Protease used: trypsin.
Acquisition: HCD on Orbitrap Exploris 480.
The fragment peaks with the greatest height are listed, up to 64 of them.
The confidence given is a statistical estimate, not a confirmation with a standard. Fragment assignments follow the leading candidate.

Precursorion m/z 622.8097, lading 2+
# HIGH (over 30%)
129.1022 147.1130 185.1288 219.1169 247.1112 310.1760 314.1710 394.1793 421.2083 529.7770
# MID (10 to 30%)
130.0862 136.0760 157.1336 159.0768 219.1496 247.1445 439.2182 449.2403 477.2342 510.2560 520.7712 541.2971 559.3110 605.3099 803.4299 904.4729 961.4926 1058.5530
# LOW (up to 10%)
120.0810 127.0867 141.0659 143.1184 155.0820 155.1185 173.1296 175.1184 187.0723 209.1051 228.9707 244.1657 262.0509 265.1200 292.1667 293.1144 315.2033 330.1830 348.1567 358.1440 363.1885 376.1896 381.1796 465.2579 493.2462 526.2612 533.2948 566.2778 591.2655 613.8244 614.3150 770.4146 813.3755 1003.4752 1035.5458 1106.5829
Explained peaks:
147.1130: y_1+ +K
533.2948: y_5+
803.4299: y_8+ +GNV
904.4729: y_9+ +T
961.4926: y_10+ +G
1058.5530: y_11+ +P
529.7770: y_11++
187.0723: b_2+ +GE
129.1022: y_1-H2O+
130.0862: y_1-NH3+
520.7712: y_11-H2O++
159.0768: a_2+
526.2612: PGTGNV internal
Likeliest peptide: GEPGTGNVSEAVK
Match probability: 99%
Competing matches: none in contention
Modifications: none
Theoretical neutral mass: 1243.6044 Da
Mass error: +0.3 ppm
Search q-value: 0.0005